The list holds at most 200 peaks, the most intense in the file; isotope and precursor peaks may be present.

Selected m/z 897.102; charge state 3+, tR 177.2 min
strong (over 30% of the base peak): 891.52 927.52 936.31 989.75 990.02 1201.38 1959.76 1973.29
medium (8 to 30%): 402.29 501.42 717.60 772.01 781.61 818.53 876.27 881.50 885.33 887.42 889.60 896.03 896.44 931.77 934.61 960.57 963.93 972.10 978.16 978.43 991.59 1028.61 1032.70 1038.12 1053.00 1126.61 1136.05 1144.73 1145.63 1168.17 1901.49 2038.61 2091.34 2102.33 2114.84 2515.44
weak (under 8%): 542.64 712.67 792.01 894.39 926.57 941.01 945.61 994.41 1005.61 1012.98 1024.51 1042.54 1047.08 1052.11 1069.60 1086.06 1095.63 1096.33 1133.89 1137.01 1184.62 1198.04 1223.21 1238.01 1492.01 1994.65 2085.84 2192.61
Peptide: DVAAELIPIFKEDDDSLTESVINR (prob. 0.99)
Theoretical neutral mass: 2688.3494 Da | Intensity explained: 52% | Backbone bonds with an ion: 14 of 23 | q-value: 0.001 | Source protein: Uncharacterized protein (dnl_52780, A0A975BCL4) | Position in protein: 37-60 | Protein's organism: Desulfonema limicola | Residues whose order the peaks leave open: D1-L6, I9-F10, E12-D14, D15-S16
Assignments: 989.75 [y_17++]; 1973.29 [b_18]; 936.31 [b_17++]; 927.52 [b_17-H2O++]; 891.52 [p-H2O+++]; 1201.38 [b_22++]; 717.60 [y_6]; 931.77 [y_8]; 818.53 [y_7]; 2515.44 [b_23]; 978.16 [b_18-H2O++]; 501.42 [y_4]; 1144.73 [b_21++]; 2091.34 [y_18]; 402.29 [y_3]; 781.61 [a_8]; 2102.33 [b_19]; 712.67 [b_7]; 1133.89 [y_10]; 1069.60 [b_10]; 941.01 [y_16++]; 1198.04 [b_11]; 1086.06 [b_20-H2O++]

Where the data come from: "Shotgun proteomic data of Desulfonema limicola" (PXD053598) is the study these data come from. The specimen is from Desulfonema limicola str. Jadebusen. Sample conditions: strain: Jadebusen; material: cells; extract: whole-cell urea/thiourea lysate, tryptic in-solution digest (shotgun). The protein sample was treated with trypsin for digestion. Source instrument: Bruker Daltonics amaZon series. Fragment masses are of low resolution, good to about 0.5 m/z.